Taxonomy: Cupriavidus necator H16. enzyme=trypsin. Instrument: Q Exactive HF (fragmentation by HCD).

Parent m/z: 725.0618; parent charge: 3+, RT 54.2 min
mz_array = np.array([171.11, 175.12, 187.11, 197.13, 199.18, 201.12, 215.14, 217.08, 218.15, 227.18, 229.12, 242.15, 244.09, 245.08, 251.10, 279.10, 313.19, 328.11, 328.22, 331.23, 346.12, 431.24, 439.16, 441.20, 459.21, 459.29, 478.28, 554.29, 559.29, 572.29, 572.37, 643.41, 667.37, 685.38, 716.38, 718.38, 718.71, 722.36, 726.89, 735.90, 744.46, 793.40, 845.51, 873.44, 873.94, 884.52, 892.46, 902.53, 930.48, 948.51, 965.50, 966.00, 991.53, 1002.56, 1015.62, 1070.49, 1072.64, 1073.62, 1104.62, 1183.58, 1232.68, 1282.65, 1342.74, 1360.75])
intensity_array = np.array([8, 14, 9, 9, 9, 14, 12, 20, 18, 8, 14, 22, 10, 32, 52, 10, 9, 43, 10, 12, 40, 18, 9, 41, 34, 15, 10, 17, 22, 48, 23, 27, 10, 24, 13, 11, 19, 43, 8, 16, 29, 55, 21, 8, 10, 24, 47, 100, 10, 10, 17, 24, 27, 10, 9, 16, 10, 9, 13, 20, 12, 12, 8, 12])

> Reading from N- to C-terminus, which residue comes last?
Lysine, written K.

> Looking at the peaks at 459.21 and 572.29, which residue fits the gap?
Delta = 113.08; match: leucine or isoleucine (L/I) (residue mass 113.08).

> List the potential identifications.
1. DETLLIQGGSSGIGTTAIQIAK (prob. 99%)

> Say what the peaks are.
902.53 y9; 572.29 b5; 328.11 b3-H2O; 441.20 b4-H2O; 346.12 b3; 459.21 b4; 245.08 b2; 744.46 y7; 643.41 y6; 685.38 b6; 884.52 y9-H2O; 572.37 y5; 242.15 int. IQ; 845.51 y8; 217.08 a2; 218.15 y2; 554.29 b5-H2O; 735.90 y16-H2O++; 459.29 y4; 201.12 y2-NH3; 1360.75 y15; 215.14 int. TL; 331.23 y3; 1072.64 y11; 667.37 b6-H2O; 328.22 int. TLL; 197.13 int. TL-H2O; 313.19 int. AIQ; 199.18 int. LL-CO; 1015.62 y10; 171.11 int. GI; 1342.74 y15-H2O; 227.18 int. LL
Probably mixed in: DYNEALVHQIVVAYQANAR [z=3] - 175.12 y1; 279.10 b2; 431.24 y4; 559.29 y5; 722.36 y6; 793.40 y7; 892.46 y8; 991.53 y9; 1070.49 b9; 1104.62 y10; 1183.58 b10; 1232.68 y11; 1282.65 b11